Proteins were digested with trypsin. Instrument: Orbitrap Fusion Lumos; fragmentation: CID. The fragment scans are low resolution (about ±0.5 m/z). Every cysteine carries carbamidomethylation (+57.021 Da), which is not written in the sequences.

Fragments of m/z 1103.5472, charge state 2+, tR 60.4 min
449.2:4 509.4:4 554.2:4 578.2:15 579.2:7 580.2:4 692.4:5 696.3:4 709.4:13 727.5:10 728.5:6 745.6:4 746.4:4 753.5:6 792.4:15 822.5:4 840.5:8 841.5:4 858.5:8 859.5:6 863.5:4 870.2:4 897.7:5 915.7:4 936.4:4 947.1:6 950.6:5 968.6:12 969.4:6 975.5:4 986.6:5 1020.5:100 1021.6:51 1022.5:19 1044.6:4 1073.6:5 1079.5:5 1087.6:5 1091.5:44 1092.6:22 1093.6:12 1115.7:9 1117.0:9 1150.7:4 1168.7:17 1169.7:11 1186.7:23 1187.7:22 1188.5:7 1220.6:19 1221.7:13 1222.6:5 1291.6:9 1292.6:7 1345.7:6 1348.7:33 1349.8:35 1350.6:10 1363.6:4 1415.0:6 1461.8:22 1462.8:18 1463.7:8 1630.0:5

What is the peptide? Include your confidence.
TVISSGSILGAEAPMTIENCR
Estimated confidence: high, 99%

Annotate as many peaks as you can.
449.2: y3
578.2: y4
579.2: y4 isotope
727.5: b8-H2O
728.5: b8-H2O isotope
745.6: b8
792.4: y6
840.5: b9-H2O
841.5: b9-H2O isotope
858.5: b9
897.7: b10-H2O
915.7: b10
947.1: y18 2+
968.6: b11-H2O
969.4: b11-H2O isotope
986.6: b11
1020.5: y8
1021.6: y8 isotope
1073.6: y9-H2O
1087.6: a12
1091.5: y9
1092.6: y9 isotope
1115.7: b12
1168.7: b13-H2O
1169.7: b13-H2O isotope
1186.7: b13
1187.7: b13 isotope
1220.6: y10
1221.7: y10 isotope
1291.6: y11
1292.6: y11 isotope
1348.7: y12
1349.8: y12 isotope
1415.0: b15
1461.8: y13
1462.8: y13 isotope

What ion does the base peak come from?
m/z: 1020.5 | Ion: y8 | Description: the last 8 residues (PMTIENCR), charge 1+

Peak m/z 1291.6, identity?
It is y11 at m/z 1291.6: the last 11 residues (AEAPMTIENCR), charge 1+.